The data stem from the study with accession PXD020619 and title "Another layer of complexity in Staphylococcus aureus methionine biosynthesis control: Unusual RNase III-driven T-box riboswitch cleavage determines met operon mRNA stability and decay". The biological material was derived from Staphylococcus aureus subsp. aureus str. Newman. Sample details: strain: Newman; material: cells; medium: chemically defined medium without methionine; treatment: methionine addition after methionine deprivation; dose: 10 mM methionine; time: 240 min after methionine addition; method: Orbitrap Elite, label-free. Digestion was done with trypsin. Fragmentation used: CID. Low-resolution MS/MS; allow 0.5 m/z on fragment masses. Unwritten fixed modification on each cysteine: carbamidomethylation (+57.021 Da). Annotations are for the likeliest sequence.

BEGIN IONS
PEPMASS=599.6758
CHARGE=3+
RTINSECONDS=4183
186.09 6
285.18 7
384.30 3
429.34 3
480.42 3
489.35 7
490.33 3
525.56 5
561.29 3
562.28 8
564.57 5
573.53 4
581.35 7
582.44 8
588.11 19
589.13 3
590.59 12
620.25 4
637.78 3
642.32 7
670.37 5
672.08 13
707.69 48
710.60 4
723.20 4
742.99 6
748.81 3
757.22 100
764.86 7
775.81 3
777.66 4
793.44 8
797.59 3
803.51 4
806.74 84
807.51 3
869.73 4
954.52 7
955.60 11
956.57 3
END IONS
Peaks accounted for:
y12^2	672.08
y13^2 +A	707.69
y14^2 +V	757.22
y15^2 +V	806.74
b2 +GQ	186.09
b3 +V	285.18
b4 +V	384.30
b12^2	590.59
Top hit: GQVVADTTPVLVLNDKK
Match probability: 0.90
Mods: none
Share of listed intensity explained: 61%
Protein: ABC transporter, ATP-binding protein (NWMN_2582, A0A0H3KAY1)
Location: 513-529
Organism: Staphylococcus aureus
Neutral mass: 1796.006 Da
Residues whose order the peaks leave open: G1-Q2, D6-V12, L13-K17